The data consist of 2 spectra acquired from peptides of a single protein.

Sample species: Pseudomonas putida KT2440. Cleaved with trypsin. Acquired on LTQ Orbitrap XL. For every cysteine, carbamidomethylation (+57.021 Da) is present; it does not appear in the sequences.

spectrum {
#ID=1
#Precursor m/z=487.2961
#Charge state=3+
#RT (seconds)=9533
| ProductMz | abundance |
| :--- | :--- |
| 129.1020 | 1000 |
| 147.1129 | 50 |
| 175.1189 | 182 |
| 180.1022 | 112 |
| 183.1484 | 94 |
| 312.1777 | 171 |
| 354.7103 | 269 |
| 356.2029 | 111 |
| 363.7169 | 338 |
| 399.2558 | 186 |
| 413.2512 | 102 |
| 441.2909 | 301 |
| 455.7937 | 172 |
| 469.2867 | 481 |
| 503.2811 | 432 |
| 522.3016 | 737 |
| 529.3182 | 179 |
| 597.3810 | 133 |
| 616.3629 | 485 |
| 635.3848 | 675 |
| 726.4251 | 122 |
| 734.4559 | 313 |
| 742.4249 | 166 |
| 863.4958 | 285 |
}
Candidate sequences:
- RAQLKEVLSFLR (99%)
Peak annotations: y1+ 175.1189, b6-H2O++ 354.7103, b3+ 356.2029, b6++ 363.7169, b7++ 413.2512, a4+ 441.2909, b4+ 469.2867, y4+ 522.3016, b5+ 597.3810, y5+ 635.3848, b6+ 726.4251, y6+ 734.4559, y7+ 863.4958

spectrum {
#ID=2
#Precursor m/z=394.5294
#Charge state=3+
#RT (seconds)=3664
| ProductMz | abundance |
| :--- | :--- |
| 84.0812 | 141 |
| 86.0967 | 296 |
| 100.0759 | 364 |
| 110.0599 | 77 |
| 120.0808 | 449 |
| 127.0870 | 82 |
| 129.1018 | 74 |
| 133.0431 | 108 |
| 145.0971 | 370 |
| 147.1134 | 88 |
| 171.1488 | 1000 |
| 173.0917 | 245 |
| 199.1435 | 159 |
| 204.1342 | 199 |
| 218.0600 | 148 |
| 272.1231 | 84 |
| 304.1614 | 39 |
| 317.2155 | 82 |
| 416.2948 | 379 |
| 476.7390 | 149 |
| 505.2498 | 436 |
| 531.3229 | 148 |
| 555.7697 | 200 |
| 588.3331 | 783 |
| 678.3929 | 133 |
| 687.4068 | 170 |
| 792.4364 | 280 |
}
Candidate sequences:
- ATGCNFDLRK (99%)
Peak annotations: Imm-K-NH3 84.0812, Imm-L/I 86.0967, Imm-F 120.0808, y1-H2O+ 129.1018, Imm-C(cam) 133.0431, a2+ 145.0971, y1+ 147.1134, b2+ 173.0917, internal GC 218.0600, y3+ 416.2948, y7++ 476.7390, y8++ 505.2498, y4+ 531.3229, y9++ 555.7697, y5+ 678.3929, y6+ 792.4364

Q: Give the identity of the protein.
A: NADH-quinone oxidoreductase subunit C/D (nuoC, Q88FH5).

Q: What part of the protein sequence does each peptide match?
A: RAQLKEVLSFLR (48-59), ATGCNFDLRK (425-434).

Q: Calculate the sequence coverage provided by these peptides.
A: Coverage by residue: 22 of 593 (4%).